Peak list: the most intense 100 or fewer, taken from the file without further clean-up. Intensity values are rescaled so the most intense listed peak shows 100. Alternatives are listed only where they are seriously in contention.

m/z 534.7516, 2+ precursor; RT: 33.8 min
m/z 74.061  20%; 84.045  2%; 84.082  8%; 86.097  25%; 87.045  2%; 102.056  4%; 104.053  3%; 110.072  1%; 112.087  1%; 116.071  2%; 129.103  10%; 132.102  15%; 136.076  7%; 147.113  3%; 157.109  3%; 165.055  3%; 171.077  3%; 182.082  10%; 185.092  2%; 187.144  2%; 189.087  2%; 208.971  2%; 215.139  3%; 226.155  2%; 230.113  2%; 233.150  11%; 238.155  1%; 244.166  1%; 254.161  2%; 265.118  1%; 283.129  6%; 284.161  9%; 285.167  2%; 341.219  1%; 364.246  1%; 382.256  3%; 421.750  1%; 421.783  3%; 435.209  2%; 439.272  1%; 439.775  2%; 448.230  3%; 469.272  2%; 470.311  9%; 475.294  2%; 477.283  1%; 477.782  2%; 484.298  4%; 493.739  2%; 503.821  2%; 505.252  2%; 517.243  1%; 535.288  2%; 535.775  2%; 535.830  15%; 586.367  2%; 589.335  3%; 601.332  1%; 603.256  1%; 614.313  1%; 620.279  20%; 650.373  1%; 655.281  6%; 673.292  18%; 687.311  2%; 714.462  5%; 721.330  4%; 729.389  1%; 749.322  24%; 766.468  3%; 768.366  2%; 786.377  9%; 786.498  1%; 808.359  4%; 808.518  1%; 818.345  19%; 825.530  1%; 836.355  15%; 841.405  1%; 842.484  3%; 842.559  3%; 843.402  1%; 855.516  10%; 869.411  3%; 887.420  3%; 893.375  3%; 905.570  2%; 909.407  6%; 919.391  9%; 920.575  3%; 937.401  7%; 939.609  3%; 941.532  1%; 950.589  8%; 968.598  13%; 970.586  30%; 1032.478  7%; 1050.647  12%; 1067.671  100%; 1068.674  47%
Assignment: RQYGDESTL
Posterior probability: 0.99
Modifications: none
Molecular formula: C44H69N13O18
Calculated mass: 1067.4884 Da
Precursor error: +0.3 ppm
Bonds covered: 6 of 8
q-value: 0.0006
Measured neutral mass: 1067.489 Da
Order not shown by the fragments: R1-Y3
Explained peaks:
86.10: L/I immonium
749.32: b6
74.06: T immonium
620.28: b5
818.35: b7-H2O
132.10: y1
836.36: b7
233.15: y2
919.39: b8-H2O
136.08: Y immonium
937.40: b8
909.41: a8
808.36: a7
102.06: E immonium
721.33: a6
448.23: b3
215.14: y2-H2O
505.25: b4
84.05: E-H2O immonium
112.09: R-NH3 immonium
603.26: b5-NH3

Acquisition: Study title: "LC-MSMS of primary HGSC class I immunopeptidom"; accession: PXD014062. Sample organism: Homo sapiens. Survey of the MHC class I immunopeptidome of primary high-grade serous ovarian cancer tumors to find tumor-specific antigens, including those from non-exonic and aberrantly expressed sequences. Each tumor was analysed separately, with some tumors injected twice; there are no treatment or control groups. Recorded for this sample: material: ovarian tumor tissue; clinical group: high-grade serous ovarian carcinoma; extract: MHC class I immunoprecipitated peptides (W6/32). Peptides analyzed as is, no protease digest. MS used: Q Exactive HF.